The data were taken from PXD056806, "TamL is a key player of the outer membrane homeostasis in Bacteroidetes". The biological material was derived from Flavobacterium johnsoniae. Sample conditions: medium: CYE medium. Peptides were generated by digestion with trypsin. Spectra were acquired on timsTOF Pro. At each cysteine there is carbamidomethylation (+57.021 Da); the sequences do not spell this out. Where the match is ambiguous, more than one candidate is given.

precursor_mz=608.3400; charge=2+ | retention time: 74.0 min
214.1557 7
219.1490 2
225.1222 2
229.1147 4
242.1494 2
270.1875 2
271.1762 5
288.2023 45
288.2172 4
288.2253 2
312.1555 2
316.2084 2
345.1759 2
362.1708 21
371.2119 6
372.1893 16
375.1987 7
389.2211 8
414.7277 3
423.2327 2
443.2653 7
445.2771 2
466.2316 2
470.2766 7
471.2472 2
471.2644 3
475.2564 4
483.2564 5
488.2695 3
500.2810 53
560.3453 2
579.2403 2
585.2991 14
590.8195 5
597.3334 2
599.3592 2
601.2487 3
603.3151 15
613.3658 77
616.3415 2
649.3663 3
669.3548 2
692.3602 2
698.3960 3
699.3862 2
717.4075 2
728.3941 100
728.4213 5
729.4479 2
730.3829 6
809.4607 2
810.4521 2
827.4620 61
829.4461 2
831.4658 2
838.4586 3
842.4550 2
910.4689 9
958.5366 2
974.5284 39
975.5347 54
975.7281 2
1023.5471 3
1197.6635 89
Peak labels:
a2 214.1557
b2-NH3 225.1222
b2 242.1494
y2-NH3 271.1762
y2 288.2023
internal FVD 362.1708
b3-NH3 372.1893
b3 389.2211
b4-H2O 470.2766
b4-NH3 471.2644
internal IFVD 475.2564
y4-NH3 483.2564
y4 500.2810
b5-H2O 585.2991
b5 603.3151
y5 613.3658
y6 728.3941
y7 827.4620
b8-H2O 910.4689
y8 974.5284
b9-H2O 1023.5471
Peptide: QIFVDLPDIR (prob. 99%)
Modifications: none
Molecular formula: C56H90N14O16
Theoretical neutral mass: 1214.6659 Da
Precursor mass error: -0.4 ppm
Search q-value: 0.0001
Measured neutral mass: 1214.665 Da
Order not shown by the fragments: Q1-I2, P7-D8, I9-R10